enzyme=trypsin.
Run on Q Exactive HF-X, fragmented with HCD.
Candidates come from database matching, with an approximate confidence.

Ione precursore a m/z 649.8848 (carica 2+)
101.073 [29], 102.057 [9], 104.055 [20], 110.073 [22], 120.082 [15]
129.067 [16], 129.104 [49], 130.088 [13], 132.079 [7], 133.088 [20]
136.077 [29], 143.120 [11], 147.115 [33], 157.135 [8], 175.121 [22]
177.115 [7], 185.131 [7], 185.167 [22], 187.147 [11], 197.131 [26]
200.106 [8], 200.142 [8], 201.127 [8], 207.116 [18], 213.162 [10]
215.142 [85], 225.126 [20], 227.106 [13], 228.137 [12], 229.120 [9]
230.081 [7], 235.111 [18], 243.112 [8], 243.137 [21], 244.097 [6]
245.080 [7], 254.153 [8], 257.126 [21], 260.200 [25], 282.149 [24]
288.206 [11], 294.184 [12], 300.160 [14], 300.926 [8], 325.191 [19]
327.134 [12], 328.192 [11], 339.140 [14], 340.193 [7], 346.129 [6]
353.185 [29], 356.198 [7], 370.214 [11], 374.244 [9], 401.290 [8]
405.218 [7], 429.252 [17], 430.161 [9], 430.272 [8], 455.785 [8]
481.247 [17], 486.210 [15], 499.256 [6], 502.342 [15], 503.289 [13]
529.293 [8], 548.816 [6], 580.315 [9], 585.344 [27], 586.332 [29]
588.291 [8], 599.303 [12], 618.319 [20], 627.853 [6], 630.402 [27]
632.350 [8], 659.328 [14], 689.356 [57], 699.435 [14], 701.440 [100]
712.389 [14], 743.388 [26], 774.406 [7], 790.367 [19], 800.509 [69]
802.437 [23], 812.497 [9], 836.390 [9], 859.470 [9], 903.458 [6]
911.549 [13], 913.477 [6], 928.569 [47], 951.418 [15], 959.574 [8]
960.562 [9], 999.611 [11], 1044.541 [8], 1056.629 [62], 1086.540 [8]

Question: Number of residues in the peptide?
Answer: Length: 12 residues.

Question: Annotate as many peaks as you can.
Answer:
  175.121 y_1+
  288.206 y_2+
  401.290 y_3+
  502.342 y_4+
  630.402 y_5+
  701.440 y_6+
  800.509 y_7+
  928.569 y_8+
  999.611 y_9+
  1056.629 y_10+
  243.137 b_2+
  300.160 b_3+
  499.256 b_5+
  911.549 y_8-NH3+
  455.785 y_8-H2O++
  225.126 b_2-H2O+
  282.149 b_3-H2O+
  353.185 b_4-H2O+
  481.247 b_5-H2O+
  580.315 b_6-H2O+
  102.057 a_1+
  215.142 a_2+
  257.126 internal GAQ
  356.198 internal GAQV
  370.214 internal IGAQ
  101.073 immonium Q

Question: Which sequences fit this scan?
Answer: {"EIGAQVAQTILR": "99%"}

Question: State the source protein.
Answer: Allantoinase (allB, A0AAW9JXF0, Carnobacterium maltaromaticum), residues 422 to 433.

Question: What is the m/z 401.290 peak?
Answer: The annotation at m/z 401.290 is y_3+, which stands for the last 3 residues (ILR), charge 1+.

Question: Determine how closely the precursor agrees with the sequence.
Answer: Expected m/z 649.8750; deviation +15.1 ppm.